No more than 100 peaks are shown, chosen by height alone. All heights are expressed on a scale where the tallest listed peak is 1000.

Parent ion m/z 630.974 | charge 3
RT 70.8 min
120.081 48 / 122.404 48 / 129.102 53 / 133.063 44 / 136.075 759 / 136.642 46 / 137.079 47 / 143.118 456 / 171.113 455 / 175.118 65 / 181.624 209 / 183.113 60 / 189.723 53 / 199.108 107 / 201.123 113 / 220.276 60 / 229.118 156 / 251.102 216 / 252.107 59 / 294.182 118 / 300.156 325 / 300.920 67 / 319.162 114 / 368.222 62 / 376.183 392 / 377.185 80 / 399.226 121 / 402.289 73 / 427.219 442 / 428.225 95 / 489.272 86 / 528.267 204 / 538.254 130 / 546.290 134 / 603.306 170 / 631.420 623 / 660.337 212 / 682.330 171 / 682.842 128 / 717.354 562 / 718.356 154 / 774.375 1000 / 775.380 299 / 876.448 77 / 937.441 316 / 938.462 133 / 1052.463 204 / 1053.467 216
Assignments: 319.16 y3, 376.18 y4, 489.27 y5, 546.29 y6, 603.31 y7, 660.34 y8, 717.35 y9, 774.38 y10, 937.44 y11, 1052.46 y12, 682.33 y15²⁺, 171.11 b2, 300.16 b3, 399.23 b4, 528.27 b5, 129.10 y1-H2O, 143.12 a2, 199.11 int. PT, 201.12 int. VE-CO, 229.12 int. VE, 427.22 int. VEPT, 136.08 Y immonium, 137.08 Y immonium M+1, 377.19 y4 M+1, 428.23 int. VEPT M+1, 718.36 y9 M+1, 775.38 y10 M+1, 1053.47 y12 M+1
Peptide matches:
1. AVEVEPTIDYGGGGGIGGDK (0.99)
Modifications: none
Formula: C81H127N21O31
Monoisotopic mass: 1889.9007 Da
Order taken from the database: A1-V2, P6-I8, G18-K20

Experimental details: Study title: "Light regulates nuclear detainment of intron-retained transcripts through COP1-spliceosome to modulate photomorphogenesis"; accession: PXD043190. The specimen is from Arabidopsis thaliana. The sample: genotype: DCS2 overexpression (YFP tag); treatment: immunoprecipitation bait DCS2 (YFP tag). Digest: trypsin. Fragmentation by HCD; spectra measured on Orbitrap Fusion.